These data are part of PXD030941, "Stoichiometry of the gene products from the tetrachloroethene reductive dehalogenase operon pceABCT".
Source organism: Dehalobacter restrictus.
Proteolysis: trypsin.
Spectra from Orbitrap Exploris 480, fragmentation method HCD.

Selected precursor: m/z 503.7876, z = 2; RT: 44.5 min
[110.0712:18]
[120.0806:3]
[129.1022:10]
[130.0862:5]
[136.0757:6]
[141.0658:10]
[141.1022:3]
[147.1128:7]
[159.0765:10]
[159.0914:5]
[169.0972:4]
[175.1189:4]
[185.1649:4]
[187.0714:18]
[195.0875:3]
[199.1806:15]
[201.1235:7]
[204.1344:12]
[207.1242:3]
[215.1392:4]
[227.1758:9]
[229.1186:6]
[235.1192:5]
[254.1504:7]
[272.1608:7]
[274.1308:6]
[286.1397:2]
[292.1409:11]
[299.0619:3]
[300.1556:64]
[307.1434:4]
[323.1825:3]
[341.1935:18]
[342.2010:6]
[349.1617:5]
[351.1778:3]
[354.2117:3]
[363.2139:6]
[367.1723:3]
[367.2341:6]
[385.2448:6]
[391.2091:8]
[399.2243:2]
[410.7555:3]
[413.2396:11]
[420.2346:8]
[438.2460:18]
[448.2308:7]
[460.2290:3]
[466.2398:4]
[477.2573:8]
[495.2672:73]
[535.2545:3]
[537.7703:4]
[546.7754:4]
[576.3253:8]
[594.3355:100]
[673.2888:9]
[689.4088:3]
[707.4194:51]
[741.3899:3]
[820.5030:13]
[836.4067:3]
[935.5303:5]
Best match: ADLLVGPHGK, probability 0.99
Molecular formula: C45H75N13O13
Calculated mass: 1005.5607 Da
Error: -0.1 ppm
Matched intensity: 81%
Bonds covered: 9 of 9
Taxon: Dehalobacter restrictus
Annotation:
- 147.11: y1
- 204.13: y2
- 341.19: y3
- 438.25: y4
- 495.27: y5
- 594.34: y6
- 707.42: y7
- 354.21: y7^2
- 820.50: y8
- 410.76: y8^2
- 935.53: y9
- 187.07: b2
- 300.16: b3
- 413.24: b4
- 129.10: y1-H2O
- 130.09: y1-NH3
- 323.18: y3-H2O
- 420.23: y4-H2O
- 159.08: a2
- 272.16: a3
- 385.24: a4
- 195.09: internal-HG
- 199.18: internal-LL-CO
- 201.12: internal-DL-CO
- 207.12: internal-PH-CO
- 227.18: internal-LL
- 229.12: internal-DL
- 235.12: internal-PH
- 254.15: internal-VGP
- 292.14: internal-GPH
- 342.20: internal-DLL
- 349.16: internal-GPHG
- 367.23: internal-LVGP
- 391.21: internal-VGPH
- 110.07: imm H